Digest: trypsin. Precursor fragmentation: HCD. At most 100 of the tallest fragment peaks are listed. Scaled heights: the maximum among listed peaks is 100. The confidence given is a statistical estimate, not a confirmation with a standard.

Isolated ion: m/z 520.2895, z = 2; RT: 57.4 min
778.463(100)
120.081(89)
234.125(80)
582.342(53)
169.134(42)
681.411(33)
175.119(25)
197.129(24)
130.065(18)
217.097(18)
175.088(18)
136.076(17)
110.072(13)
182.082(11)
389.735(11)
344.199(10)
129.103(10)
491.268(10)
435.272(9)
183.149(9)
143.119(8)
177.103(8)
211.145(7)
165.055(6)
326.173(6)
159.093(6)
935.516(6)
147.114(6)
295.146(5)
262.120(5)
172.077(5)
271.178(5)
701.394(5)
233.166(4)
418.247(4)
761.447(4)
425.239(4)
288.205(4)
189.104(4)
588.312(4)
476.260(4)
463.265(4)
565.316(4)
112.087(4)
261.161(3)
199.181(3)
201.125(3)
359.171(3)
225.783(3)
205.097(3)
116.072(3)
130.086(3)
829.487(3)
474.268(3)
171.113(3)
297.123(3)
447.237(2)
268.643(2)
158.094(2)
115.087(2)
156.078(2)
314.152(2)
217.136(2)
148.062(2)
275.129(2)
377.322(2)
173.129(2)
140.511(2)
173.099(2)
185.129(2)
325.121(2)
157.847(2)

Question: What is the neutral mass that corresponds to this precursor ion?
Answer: 1038.564 Da, found by subtracting 1.00728 from the m/z and multiplying the difference by 2.

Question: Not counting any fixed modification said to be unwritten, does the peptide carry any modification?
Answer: No.

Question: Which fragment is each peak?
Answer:
* 112.087 = immonium R-NH3
* 120.081 = immonium F
* 158.094 = y1-NH3
* 169.134 = int PV-CO
* 175.119 = y1
* 197.129 = int PV
* 233.166 = int FI-CO
* 234.125 = a2
* 261.161 = int FI
* 262.120 = b2
* 271.178 = y2-NH3
* 288.205 = y2
* 295.146 = int FF
* 344.199 = int FPV
* 359.171 = b3
* 389.735 = y6²⁺
* 418.247 = y3-NH3
* 435.272 = y3
* 463.265 = y7²⁺
* 491.268 = int FPVF
* 565.316 = y4-NH3
* 582.342 = y4
* 681.411 = y5
* 778.463 = y6

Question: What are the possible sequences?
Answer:
* NFPVFFIR (firm, 99%)

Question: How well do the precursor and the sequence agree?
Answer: Calculated m/z: 520.2898; error: -0.6 ppm.

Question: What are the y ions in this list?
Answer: y1, y2, y3, y4, y5, y6 and y7.